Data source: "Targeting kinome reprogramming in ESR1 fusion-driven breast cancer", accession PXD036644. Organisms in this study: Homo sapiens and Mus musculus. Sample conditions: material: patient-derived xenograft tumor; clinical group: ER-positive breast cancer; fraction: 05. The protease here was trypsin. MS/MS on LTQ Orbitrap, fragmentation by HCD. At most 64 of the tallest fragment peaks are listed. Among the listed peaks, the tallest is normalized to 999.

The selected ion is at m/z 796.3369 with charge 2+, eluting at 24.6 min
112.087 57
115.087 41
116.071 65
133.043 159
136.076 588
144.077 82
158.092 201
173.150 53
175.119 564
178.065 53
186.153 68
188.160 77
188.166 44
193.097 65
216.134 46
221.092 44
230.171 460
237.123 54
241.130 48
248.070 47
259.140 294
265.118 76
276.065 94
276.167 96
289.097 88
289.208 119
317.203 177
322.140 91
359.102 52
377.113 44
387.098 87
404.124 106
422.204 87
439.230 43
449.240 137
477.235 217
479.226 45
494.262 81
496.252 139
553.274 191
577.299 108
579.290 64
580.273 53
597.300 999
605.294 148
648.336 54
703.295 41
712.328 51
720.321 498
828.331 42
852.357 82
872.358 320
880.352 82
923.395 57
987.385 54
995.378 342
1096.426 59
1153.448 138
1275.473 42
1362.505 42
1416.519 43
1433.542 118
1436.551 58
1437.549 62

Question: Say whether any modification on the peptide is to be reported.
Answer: The answer is yes: a TMT 6/10/11-plex tag on the N-terminus, carbamidomethylation on C2 and carbamidomethylation on C5.

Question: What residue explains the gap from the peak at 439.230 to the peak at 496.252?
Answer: For a gap of 57.022, the match is glycine (G), with residue mass 57.021.

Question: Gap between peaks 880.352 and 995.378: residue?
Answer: Here the gap is 115.026, a match for aspartate (D) with its residue mass of 115.027.

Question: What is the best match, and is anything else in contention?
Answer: [TMT6plex]-SC[Carbamidomethyl]QDC[Carbamidomethyl]DTGYTR (99%)

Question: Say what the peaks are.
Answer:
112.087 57 imm R-NH3
115.087 41 unassigned
116.071 65 unassigned
133.043 159 imm C(cam)
136.076 588 imm Y
144.077 82 unassigned
158.092 201 y1-NH3
173.150 53 unassigned
175.119 564 y1
178.065 53 unassigned
186.153 68 unassigned
188.160 77 unassigned
188.166 44 unassigned
193.097 65 internal GY-CO
216.134 46 unassigned
221.092 44 internal GY
230.171 460 whole tag
237.123 54 internal YT-CO
241.130 48 unassigned
248.070 47 internal DC[Carbamidomethyl]-CO
259.140 294 y2-NH3
265.118 76 internal YT
276.065 94 internal DC[Carbamidomethyl]
276.167 96 y2
289.097 88 internal C[Carbamidomethyl]Q
289.208 119 a1
317.203 177 b1
322.140 91 internal TGY
359.102 52 internal C[Carbamidomethyl]DT-H2O
377.113 44 internal C[Carbamidomethyl]DT
387.098 87 unassigned
404.124 106 internal C[Carbamidomethyl]QD
422.204 87 y3-NH3
439.230 43 y3
449.240 137 a2
477.235 217 b2
479.226 45 y4-NH3
494.262 81 unassigned
496.252 139 y4
553.274 191 unassigned
577.299 108 a3
579.290 64 y5-H2O
580.273 53 y5-NH3
597.300 999 y5
605.294 148 b3
648.336 54 unassigned
703.295 41 b4-NH3
712.328 51 y6
720.321 498 b4
828.331 42 unassigned
852.357 82 a5
872.358 320 y7
880.352 82 b5
923.395 57 unassigned
987.385 54 y8
995.378 342 b6
1096.426 59 b7
1153.448 138 b8
1275.473 42 y10
1362.505 42 unassigned
1416.519 43 unassigned
1433.542 118 unassigned
1436.551 58 unassigned
1437.549 62 unassigned

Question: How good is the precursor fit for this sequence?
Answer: The m/z should be 796.3375 in theory, so the error is -0.8 ppm.

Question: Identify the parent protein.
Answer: Basement membrane-specific heparan sulfate proteoglycan core protein (HSPG2, P98160, Homo sapiens), residues 1136 to 1146 (other genes whose proteins hold it: 1).

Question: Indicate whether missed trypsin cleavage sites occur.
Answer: Zero missed sites.